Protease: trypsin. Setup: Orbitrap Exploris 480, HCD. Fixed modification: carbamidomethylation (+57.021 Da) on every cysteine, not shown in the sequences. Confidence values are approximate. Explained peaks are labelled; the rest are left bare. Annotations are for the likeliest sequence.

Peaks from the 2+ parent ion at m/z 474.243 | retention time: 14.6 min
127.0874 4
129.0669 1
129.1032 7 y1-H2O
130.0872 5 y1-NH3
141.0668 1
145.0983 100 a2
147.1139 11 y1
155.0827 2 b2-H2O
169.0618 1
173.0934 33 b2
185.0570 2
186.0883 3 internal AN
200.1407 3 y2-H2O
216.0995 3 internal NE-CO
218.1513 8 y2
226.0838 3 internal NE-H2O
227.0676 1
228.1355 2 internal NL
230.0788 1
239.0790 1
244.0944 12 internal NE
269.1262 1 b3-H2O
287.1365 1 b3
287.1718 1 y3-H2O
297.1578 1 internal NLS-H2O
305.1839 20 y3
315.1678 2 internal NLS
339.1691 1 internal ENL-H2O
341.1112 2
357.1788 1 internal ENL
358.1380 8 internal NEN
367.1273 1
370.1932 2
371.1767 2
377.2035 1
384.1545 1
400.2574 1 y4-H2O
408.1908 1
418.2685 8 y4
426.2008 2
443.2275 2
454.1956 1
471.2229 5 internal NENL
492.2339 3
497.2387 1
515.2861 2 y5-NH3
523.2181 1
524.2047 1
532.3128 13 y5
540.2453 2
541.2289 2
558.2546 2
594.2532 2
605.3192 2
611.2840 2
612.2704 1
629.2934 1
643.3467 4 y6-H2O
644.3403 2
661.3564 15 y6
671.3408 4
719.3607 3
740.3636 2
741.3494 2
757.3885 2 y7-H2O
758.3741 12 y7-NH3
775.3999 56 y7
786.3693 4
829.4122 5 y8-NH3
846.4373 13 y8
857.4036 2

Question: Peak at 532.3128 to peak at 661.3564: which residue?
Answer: gap=129.0436; residue=glutamate (E); residue mass=129.0426

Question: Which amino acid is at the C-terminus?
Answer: K (lysine).

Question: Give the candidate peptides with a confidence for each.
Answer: TANENLSAK (prob. 0.99)

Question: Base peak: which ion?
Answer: m/z 145.0983, ion a2, the first 2 residues (TA), charge 1+, minus CO.

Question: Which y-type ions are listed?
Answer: y1, y2, y3, y4, y5, y6, y7 and y8.

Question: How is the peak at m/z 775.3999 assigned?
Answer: It is y7 at m/z 775.3999: the last 7 residues (NENLSAK), charge 1+.